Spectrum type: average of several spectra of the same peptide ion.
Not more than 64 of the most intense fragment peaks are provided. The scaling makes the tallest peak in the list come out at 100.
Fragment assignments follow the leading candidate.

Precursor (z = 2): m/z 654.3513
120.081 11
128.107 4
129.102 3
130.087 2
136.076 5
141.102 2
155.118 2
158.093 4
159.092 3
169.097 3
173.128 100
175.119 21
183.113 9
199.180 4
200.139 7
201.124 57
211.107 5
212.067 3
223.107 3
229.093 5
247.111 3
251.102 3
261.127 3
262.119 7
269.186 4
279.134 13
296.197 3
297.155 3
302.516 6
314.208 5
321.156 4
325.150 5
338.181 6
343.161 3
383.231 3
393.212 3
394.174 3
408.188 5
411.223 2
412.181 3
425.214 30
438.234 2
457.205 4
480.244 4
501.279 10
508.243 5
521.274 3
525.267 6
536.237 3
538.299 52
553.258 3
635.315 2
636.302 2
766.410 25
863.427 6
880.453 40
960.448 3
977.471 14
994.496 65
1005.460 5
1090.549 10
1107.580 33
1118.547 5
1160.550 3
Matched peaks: a2 = 173.128, y8 = 994.496, b2 = 201.124, y4 = 538.299, y7 = 880.453, y9 = 1107.580, y3 = 425.214, y6 = 766.410, y1 = 175.119, y8-17 = 977.471, y9-17 = 1090.549, b2-18 = 183.113, y7-17 = 863.427, y2 = 338.181, b5-17 = 525.267, immonium Y = 136.076, int(NN) = 229.093, b3 = 314.208, y3-17 = 408.188, int(NNLD) = 457.205, y1-17 = 158.093, y2-17 = 321.156, b3-18 = 296.197, int(NLD) = 343.161, int(SY) = 251.102, int(SY-28) = 223.107, y4-17 = 521.274, y5-18 = 635.315, b4-17 = 411.223, y5-17 = 636.302
Match: SLLNNLDISYR (very high)
Modifications: none
Chemical formula: C57H94N16O19
Share of listed intensity explained: 79%
Cleavages seen: 8 of 10
Order not shown by the fragments: S1-L2, L6-D7

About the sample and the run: The sample was prepared from Escherichia coli. The fragmentation method was HCD.